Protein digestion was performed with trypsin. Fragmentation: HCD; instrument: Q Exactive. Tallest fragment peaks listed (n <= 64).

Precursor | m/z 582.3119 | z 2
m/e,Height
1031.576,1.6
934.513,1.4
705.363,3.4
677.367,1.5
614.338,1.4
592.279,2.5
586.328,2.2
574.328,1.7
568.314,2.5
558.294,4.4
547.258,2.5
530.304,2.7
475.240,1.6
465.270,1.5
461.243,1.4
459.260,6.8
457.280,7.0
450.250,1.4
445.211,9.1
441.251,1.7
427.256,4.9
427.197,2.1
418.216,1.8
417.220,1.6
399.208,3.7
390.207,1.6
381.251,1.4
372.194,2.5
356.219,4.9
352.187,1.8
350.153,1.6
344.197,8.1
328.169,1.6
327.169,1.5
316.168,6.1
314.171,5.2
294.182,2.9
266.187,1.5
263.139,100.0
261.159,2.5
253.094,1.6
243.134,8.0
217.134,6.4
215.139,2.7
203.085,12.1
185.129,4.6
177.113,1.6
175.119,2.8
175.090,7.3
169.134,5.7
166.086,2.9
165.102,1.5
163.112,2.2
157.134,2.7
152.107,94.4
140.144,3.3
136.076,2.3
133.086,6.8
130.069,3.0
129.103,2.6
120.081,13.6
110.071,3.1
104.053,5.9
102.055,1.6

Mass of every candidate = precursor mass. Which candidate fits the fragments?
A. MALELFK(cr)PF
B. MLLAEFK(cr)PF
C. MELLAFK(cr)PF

Answer: A, MALELFK(cr)PF.

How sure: 0.90
Peak annotations: [(166.086, "y_1"), (263.139, "y_2"), (459.260, "y_3"), (203.085, "b_2"), (316.168, "b_3"), (445.211, "b_4"), (558.294, "b_5"), (705.363, "b_6"), (441.251, "y_3-H2O"), (427.197, "b_4-H2O"), (175.090, "a_2"), (417.220, "a_4"), (530.304, "a_5"), (677.367, "a_6"), (157.134, "internal AL-CO"), (185.129, "internal AL"), (215.139, "internal LE-CO"), (243.134, "internal LE"), (261.159, "internal LF"), (266.187, "internal K(cr)P-CO"), (294.182, "internal K(cr)P"), (314.171, "internal ALE"), (344.197, "internal FK(cr)"), (356.219, "internal LEL"), (427.256, "internal ALEL"), (457.280, "internal LFK(cr)"), (102.055, "Imm-E"), (104.053, "Imm-M"), (120.081, "Imm-F")]